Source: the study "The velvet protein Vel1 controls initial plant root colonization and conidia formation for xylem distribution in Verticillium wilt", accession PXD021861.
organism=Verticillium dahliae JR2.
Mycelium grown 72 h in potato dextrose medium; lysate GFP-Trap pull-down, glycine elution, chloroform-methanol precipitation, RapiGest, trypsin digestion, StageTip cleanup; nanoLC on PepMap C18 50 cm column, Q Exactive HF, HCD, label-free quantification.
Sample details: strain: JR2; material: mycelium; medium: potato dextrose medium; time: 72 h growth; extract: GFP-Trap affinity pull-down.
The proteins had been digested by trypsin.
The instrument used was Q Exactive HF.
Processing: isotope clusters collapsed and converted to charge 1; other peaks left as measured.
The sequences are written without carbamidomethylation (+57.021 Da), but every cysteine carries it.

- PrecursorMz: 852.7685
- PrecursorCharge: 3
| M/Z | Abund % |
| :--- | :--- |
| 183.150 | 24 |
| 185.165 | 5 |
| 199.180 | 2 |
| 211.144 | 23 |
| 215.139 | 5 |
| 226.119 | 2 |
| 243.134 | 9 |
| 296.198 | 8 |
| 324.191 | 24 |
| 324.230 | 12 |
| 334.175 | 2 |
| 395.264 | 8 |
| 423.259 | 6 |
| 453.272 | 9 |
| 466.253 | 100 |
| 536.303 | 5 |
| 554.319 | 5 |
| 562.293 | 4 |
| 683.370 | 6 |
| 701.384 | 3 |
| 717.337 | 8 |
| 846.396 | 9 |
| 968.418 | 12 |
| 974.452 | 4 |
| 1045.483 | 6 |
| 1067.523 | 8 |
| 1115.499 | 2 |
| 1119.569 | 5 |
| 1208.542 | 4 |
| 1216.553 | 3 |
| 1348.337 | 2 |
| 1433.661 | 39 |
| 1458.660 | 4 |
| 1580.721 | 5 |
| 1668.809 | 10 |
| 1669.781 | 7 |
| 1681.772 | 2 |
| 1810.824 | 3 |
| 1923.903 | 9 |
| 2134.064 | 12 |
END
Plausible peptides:
#1 (pyro)-QVIVPLLETFPQYAQHQDPGHR [very high, 99%]
PTMs: cyclisation to pyroglutamate on the N-terminus; Bond coverage: 12 of 21; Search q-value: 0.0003; Order not shown by the fragments: Q1-I3, P5-L6, P11-Q12, H16-D18, P19-R22
Fragment assignments: 183.150 -> int PL-CO, 211.144 -> int PL, 215.139 -> int LE-CO, 226.119 -> int PQ, 243.134 -> int LE, 296.198 -> a3, 324.191 -> b3, 324.230 -> int PLL, 395.264 -> a4, 423.259 -> b4, 453.272 -> int PLLE, 466.253 -> y4, 554.319 -> int PLLET, 701.384 -> int PLLETF, 717.337 -> y12++, 846.396 -> y7, 974.452 -> y8, 1045.483 -> y9, 1067.523 -> y18++, 1208.542 -> y10, 1433.661 -> y12, 1580.721 -> y13, 1681.772 -> y14, 1810.824 -> y15, 1923.903 -> y16, 2134.064 -> y18